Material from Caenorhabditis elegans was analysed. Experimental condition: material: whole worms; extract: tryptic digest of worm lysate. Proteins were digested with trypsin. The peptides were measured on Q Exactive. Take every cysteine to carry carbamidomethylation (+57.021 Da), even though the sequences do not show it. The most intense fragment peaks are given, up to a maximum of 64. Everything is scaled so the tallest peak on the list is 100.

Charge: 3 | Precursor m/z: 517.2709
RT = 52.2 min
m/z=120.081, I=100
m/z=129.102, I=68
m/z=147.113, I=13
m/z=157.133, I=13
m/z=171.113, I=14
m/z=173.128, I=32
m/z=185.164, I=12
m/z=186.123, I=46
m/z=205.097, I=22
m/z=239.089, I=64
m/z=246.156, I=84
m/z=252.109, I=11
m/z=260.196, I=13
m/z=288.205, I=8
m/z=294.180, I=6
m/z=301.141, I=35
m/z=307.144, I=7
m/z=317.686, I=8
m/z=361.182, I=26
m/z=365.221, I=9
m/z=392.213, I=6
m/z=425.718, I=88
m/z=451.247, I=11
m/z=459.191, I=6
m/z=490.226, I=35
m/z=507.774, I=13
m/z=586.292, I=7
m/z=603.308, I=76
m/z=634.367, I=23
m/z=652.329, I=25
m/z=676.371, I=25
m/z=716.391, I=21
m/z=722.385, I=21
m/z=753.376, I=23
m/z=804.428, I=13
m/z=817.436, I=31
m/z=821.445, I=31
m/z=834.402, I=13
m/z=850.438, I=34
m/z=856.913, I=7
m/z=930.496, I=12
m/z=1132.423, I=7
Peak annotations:
imm(F): 120.081
b2: 205.097
y2: 246.156
y3: 361.182
b5-H2O: 459.191
y4: 490.226
y5: 603.308
y6: 716.391
y7: 817.436
b8: 834.402
Ranking:
1. FGTGNKQTLLEDAR [near certain, 99%]
Mods: none | Calculated mass: 1548.7896 Da | Mass error: +0.8 ppm | Explained intensity: 37% | Bonds covered: 7 of 13 | Source protein: Insulin-degrading enzyme (CELE_F44E7.4, O16249) | Taxon: Caenorhabditis elegans | Stretches of unproven order: F1-G2, T3-Q7, A13-R14